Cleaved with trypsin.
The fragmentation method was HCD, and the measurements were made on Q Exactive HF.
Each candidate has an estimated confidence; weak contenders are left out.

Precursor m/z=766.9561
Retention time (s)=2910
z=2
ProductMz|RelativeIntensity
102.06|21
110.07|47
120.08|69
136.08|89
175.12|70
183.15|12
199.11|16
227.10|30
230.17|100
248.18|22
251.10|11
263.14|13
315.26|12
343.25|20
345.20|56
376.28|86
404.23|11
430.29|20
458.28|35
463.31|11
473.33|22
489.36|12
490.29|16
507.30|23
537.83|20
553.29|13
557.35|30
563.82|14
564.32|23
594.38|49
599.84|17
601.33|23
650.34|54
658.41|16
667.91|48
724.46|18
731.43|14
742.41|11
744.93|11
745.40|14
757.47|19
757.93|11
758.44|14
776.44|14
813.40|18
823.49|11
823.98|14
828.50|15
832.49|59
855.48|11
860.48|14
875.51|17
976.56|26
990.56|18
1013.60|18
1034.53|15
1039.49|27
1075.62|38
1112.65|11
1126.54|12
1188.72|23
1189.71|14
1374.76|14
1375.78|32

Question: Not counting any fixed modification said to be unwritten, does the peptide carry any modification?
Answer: Yes, the peptide is modified: a TMT 6/10/11-plex tag on the N-terminus.

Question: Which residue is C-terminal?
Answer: Arginine, i.e. R.

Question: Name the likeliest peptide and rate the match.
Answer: [+229.1629]-DIVTVANAVFVR
Chance of being right: 99%

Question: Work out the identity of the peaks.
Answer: 120.08 [imm. F]; 175.12 [y(1)]; 230.17 [intact tag]; 345.20 [b(1)]; 404.23 [y(3)-NH3]; 430.29 [a(2)]; 458.28 [b(2)]; 557.35 [b(3)]; 658.41 [b(4)]; 757.47 [b(5)]; 758.44 [prec-NH3²⁺]; 776.44 [y(7)]; 828.50 [b(6)]; 875.51 [y(8)]; 976.56 [y(9)]; 1075.62 [y(10)]; 1112.65 [b(9)]; 1188.72 [y(11)]